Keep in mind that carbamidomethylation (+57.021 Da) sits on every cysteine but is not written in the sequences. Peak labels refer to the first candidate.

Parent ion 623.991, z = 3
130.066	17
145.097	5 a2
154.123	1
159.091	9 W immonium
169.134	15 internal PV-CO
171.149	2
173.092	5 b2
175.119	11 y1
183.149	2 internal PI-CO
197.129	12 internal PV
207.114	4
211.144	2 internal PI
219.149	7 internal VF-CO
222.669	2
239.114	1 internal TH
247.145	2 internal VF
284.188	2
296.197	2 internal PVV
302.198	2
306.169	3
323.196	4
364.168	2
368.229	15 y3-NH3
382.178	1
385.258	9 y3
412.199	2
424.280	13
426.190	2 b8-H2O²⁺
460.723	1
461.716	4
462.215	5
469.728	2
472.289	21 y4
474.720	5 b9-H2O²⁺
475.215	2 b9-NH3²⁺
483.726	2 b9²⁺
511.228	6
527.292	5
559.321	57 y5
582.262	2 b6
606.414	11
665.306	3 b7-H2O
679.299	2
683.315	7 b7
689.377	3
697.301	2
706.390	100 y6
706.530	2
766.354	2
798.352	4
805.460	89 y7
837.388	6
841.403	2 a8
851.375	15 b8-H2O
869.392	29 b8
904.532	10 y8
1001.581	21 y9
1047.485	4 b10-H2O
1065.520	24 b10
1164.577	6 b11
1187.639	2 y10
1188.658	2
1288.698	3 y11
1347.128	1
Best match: ATGNTHTWPVVFSSPIR
Probability correct: 99%
Modifications: none
Elemental formula: C85H128N24O24
Calculated mass: 1868.9533 Da
Matched intensity: 82%
Cleavages seen: 11 of 16
Observed mass: 1868.951 Da
Order not shown by the fragments: A1-T2, G3-H6, P15-I16

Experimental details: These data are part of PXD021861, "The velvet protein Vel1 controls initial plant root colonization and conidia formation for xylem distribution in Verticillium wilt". Species of origin: Verticillium dahliae JR2. Protease for the digest: trypsin. Acquired on Q Exactive HF. Fragment peaks have been charge-reduced to 1+ wherever their charge could be determined.